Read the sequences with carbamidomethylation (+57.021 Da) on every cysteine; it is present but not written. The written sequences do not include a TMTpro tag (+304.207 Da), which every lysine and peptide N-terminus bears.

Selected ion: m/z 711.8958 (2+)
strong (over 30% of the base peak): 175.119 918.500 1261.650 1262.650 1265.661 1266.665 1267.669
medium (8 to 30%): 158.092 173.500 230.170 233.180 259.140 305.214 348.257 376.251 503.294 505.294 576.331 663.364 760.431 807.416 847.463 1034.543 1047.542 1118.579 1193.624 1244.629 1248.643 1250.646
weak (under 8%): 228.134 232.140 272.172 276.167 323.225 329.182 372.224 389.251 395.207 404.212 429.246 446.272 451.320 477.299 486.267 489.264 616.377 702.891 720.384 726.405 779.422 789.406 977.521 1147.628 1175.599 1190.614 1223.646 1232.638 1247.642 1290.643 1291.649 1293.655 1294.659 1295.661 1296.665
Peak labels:
- y1, 175.119
- y10, 918.500
- b1, 376.251
- b2, 505.294
- b6, 807.416
- y2-NH3, 259.140
- y11, 1047.542
- b9, 1034.543
- a1, 348.257
- b3, 576.331
- tag ion, 305.214
- y9, 847.463
- y5, 503.294
- y8, 760.431
- y1-NH3, 158.092
- b4, 663.364
- b8, 977.521
- b5, 720.384
- b6-H2O, 789.406
- y6, 616.377
- y4, 446.272
- precursor-H2O^2, 702.891
- y2, 276.167
- y5-NH3, 486.267
- internal-GGLT, 329.182
- a2, 477.299
- internal-LGG, 228.134
- a6, 779.422
- y4-NH3, 429.246
- y3, 389.251
- y3-NH3, 372.224
- b10, 1147.628
Matches:
* AEASGSLGGLTR (0.99)
Formula: C53[13C]7H104N16[15N]2O21
Mass error: -2.0 ppm
Share of listed intensity explained: 41%
Bonds covered: 11 of 11
Protein: Threonine--tRNA ligase, mitochondrial (Tars2, Q68FW7)
Location: 444-455
Organism: Rattus norvegicus
Precursor neutral mass: 1421.777 Da

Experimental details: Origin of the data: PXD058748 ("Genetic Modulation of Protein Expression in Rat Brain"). The sample was prepared from Rattus norvegicus. The sample: material: whole brain. The enzyme used for digestion was trypsin. The peptide ions were fragmented by HCD; the mass spectrometer was Orbitrap Fusion.